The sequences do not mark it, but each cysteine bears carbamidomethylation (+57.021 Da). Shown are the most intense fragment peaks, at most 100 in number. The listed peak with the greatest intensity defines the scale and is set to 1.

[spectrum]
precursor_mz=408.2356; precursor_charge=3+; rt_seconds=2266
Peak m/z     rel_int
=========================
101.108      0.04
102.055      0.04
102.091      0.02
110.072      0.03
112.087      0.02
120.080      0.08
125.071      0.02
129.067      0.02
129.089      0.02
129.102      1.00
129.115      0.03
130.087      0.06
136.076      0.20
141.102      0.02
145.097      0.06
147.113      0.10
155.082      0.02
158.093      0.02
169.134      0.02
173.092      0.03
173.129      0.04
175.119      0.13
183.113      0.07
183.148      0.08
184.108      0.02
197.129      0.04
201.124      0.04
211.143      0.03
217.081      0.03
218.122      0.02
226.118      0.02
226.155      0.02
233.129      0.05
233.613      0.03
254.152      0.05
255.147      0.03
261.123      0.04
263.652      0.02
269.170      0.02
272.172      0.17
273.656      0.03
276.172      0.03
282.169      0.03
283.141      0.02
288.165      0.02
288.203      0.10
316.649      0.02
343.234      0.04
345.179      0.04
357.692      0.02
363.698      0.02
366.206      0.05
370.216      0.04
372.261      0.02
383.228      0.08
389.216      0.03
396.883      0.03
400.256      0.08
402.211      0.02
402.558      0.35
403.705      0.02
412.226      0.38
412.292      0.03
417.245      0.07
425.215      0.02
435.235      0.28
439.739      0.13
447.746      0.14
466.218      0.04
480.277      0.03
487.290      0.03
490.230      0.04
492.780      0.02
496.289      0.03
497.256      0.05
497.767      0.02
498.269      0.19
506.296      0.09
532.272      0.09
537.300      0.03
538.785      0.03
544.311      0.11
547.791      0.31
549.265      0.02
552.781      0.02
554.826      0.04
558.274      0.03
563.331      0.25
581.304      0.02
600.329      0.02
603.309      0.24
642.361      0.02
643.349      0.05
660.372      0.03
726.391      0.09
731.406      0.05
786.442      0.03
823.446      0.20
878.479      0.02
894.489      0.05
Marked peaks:
a1	101.108
imm(R-NH3)	112.087
imm(R)	129.115
imm(Y)	136.076
internal TA-CO	145.097
internal TA-H2O	155.082
y1-NH3	158.093
internal TA	173.092
internal VT-CO	173.129
y1	175.119
internal VT-H2O	183.113
internal VT	201.124
b2-NH3	211.143
y3(2+)	218.122
internal PY-CO	233.129
y2-NH3	255.147
internal PY	261.123
y2	272.172
y4-NH3(2+)	273.656
y4(2+)	282.169
y5(2+)	363.698
a4	372.261
b4-NH3	383.228
internal PYK	389.216
b4	400.256
p-NH3(3+)	402.558
y6(2+)	412.226
y3	435.235
y7(2+)	447.746
b5-NH3	480.277
y8(2+)	498.269
y4	563.331
b6-H2O	642.361
b6-NH3	643.349
b6	660.372
y5	726.391
y6	823.446
y7	894.489
Candidate sequences:
1. KVTAPYKYPR, confident, 99%
Formula: C58H91N15O14
Mass error: -1.7 ppm
Explained intensity: 47%
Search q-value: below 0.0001
Measured neutral mass: 1221.685 Da
Likely co-fragmented peptide: KTDFKADEIR (3+, m/z 408.22): y2 288.203, b3 345.179, y3 417.245, y4 532.272, y5 603.309, y6 731.406, y7 878.479

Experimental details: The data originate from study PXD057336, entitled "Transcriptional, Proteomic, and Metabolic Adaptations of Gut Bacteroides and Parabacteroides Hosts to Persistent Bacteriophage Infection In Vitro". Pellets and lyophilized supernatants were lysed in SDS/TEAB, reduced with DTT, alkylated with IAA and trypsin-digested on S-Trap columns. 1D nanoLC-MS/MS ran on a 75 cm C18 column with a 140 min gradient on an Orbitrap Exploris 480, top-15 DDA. Protein digestion was performed with trypsin. Acquired on Orbitrap Exploris 480 with HCD.